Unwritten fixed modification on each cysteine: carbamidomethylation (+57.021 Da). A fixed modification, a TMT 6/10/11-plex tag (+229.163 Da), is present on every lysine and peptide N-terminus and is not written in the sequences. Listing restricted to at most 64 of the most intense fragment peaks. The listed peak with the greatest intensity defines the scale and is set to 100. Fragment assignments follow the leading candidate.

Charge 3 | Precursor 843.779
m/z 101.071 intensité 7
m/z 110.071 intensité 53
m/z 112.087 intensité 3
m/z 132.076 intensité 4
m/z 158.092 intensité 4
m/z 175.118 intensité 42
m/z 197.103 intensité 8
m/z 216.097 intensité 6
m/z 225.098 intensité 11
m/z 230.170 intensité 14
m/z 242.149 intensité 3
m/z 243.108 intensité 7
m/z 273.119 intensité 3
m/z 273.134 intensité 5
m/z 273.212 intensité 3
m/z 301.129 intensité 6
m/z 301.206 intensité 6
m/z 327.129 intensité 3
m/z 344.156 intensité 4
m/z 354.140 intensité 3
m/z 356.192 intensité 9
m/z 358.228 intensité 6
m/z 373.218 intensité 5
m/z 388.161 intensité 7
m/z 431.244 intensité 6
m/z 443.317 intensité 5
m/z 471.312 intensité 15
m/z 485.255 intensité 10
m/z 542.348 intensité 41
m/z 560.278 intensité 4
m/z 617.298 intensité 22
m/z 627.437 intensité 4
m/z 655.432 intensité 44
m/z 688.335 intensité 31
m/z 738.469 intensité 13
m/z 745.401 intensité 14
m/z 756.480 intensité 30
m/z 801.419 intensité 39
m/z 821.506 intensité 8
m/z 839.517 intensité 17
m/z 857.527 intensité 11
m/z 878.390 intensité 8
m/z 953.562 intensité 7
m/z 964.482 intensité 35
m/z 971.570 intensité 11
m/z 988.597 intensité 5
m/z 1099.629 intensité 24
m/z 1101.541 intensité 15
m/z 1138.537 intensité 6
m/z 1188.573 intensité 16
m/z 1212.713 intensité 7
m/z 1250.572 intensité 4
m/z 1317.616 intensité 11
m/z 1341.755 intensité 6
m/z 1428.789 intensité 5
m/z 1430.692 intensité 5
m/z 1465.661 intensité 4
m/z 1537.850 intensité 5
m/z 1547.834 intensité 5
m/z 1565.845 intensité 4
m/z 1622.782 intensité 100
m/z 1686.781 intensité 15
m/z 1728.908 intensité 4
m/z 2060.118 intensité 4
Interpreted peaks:
101.071  Q immonium
110.071  H immonium
112.087  R-NH3 immonium
158.092  y1-NH3
175.118  y1
197.103  internal SH-CO
216.097  internal TN
225.098  internal SH
230.170  cleaved tag
242.149  internal QL
243.108  internal NQ
273.119  y2-NH3
273.134  internal HY-CO
273.212  a1
301.129  internal HY
301.206  b1
344.156  internal TNQ
354.140  internal ESH
356.192  internal NQL
358.228  b2
388.161  internal SHY
443.317  a3
471.312  b3
542.348  b4
560.278  y5
617.298  y6
627.437  a5
655.432  b5
688.335  y7
738.469  b6-H2O
756.480  b6
801.419  y8
839.517  b7-H2O
857.527  b7
953.562  b8-H2O
964.482  y9
971.570  b8
1099.629  b9
1101.541  y10
1188.573  y11
1212.713  b10
1317.616  y12
1341.755  b11
1428.789  b12
1430.692  y13
1537.850  a13
1547.834  b13-H2O
1565.845  b13
1728.908  b14
Rank 1: AGLALTTNQLESHYLAGGNVDR, confident, 99%
Modifications: only the fixed ones
Formula: C106[13C]4H178N31[15N]O36
Intensity explained: 77%
From protein: Flotillin-like protein FloA (floA, Q99TS3)
Precursor neutral mass: 2528.315 Da
Stretches of unproven order: G18-D21

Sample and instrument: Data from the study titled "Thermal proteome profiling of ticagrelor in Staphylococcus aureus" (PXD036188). Sample from Staphylococcus aureus. Experimental condition: tmt mix: ticagrelor doses and temperatures (2D thermal proteome profiling). Proteins were subjected to digestion with trypsin. MS/MS acquired on Q Exactive.